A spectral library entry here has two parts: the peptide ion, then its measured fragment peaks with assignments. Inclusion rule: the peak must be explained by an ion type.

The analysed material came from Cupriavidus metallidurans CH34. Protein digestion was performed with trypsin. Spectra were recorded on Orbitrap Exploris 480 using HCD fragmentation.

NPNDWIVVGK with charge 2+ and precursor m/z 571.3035
129.102 87 y1-H2O
130.086 36 y1-NH3
147.113 68 y1
159.091 27 Imm-W
186.124 24 y2-H2O
195.076 41 b2-NH3
204.134 100 y2
212.104 17 b2
303.202 62 y3
327.128 20 int PND
402.270 38 y4
514.279 21 y9(2+)
515.354 19 y5
701.433 31 y6
816.460 36 y7
930.506 22 y8
ID confidence: 0.99

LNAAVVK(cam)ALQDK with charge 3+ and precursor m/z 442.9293
147.113 60 y1
200.139 100 a2
211.107 39 b2-NH3
228.134 48 b2
242.151 30 int AAV
257.124 54 int NAA
262.140 52 y2
429.755 40 y7(2+)
479.292 34 y8(2+)
503.281 36 y4
514.810 36 y9(2+)
574.319 79 y5
759.438 84 y6
858.504 79 y7
957.573 35 y8
1028.604 30 y9
ID confidence: 0.90